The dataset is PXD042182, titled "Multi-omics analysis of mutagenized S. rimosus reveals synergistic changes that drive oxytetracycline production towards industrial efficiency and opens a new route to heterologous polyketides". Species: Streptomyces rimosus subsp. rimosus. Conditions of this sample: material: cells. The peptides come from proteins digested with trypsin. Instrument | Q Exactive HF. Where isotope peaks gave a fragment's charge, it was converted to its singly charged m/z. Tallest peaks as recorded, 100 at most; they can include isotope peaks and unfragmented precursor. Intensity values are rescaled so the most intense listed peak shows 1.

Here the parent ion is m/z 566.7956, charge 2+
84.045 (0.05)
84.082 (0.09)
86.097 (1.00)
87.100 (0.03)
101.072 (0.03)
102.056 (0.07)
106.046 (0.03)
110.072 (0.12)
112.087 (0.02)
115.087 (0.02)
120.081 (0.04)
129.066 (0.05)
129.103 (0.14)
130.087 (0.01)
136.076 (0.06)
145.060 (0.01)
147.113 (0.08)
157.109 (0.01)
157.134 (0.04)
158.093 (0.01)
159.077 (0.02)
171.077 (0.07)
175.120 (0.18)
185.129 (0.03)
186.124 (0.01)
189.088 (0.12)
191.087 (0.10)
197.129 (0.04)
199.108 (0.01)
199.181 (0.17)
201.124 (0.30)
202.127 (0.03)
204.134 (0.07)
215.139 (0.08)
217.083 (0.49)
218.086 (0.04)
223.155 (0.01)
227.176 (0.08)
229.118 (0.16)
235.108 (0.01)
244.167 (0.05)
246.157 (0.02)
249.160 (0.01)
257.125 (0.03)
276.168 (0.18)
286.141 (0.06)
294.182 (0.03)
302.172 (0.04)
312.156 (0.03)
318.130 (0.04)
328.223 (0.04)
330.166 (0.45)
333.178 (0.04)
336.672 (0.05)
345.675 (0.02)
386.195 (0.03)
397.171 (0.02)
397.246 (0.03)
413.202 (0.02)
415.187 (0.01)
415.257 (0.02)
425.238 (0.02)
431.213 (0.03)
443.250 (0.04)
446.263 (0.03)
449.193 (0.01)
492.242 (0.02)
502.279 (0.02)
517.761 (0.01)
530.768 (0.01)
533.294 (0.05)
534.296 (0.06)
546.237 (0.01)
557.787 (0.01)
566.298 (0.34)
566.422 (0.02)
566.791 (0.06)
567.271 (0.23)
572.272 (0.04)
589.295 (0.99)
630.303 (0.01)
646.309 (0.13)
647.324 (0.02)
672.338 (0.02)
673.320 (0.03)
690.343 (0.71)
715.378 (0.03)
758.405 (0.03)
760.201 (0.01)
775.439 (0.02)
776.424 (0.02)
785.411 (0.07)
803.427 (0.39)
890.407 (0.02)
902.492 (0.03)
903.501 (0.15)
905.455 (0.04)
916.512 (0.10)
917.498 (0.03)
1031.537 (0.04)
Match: TDLLTPSETR [99%]
Modified residues: none
Molecular formula: C47H81N13O19
Theoretical neutral mass: 1131.5772 Da
Precursor mass error: -0.5 ppm
Backbone bonds with an ion: 8 of 9
Neutral mass: 1131.577 Da
Fragment assignments: 84.045 is E-H2O immonium, 86.097 is L/I immonium, 87.100 is L/I immonium isotope, 102.056 is E immonium, 112.087 is R-NH3 immonium, 157.109 is y1-H2O, 158.093 is y1-NH3, 175.120 is y1, 189.088 is a2, 197.129 is internal LT-H2O, 199.108 is internal TP, 199.181 is internal LL-CO, 201.124 is internal DL-CO, 202.127 is internal DL-CO isotope, 215.139 is internal LT, 217.083 is b2, 218.086 is b2 isotope, 227.176 is internal LL, 229.118 is internal DL, 276.168 is y2, 286.141 is internal TPS, 302.172 is a3, 312.156 is b3-H2O, 318.130 is internal SET, 328.223 is internal LLT, 330.166 is b3, 336.672 is y6-H2O²⁺, 345.675 is y6²⁺, 415.187 is internal TPSE, 415.257 is a4, 425.238 is b4-H2O, 443.250 is b4, 492.242 is y4, 557.787 is precursor-H2O²⁺, 572.272 is y5-NH3, 589.295 is y5, 672.338 is y6-H2O, 673.320 is y6-NH3, 690.343 is y6, 785.411 is y7-H2O, 803.427 is y7, 916.512 is y8, 1031.537 is y9